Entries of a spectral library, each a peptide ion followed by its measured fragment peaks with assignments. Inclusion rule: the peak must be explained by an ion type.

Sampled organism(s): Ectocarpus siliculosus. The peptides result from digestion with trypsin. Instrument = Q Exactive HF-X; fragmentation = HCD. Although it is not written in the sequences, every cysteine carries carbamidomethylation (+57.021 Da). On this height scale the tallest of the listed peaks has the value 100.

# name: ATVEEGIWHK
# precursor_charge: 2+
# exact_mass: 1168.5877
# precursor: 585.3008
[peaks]
84.0815,16 [K-NH3 immonium]
86.0971,100 [L/I immonium]
102.0554,13 [E immonium]
110.0720,14 [H immonium]
129.1026,34 [y1-H2O]
130.0865,20 [y1-NH3]
145.0974,32 [a2]
147.1130,48 [y1]
155.0817,13 [b2-H2O]
159.0928,12 [W immonium]
173.0925,40 [b2]
173.1286,23 [int(TV-CO)]
201.1235,26 [int(TV)]
229.1184,18 [int(VE)]
254.1501,35 [b3-H2O]
470.2568,16 [y3]
499.2600,15 [y8++]
640.3570,22 [y5]
769.4005,23 [y6]
898.4419,35 [y7]
997.5118,18 [y8]
Probability correct: 0.99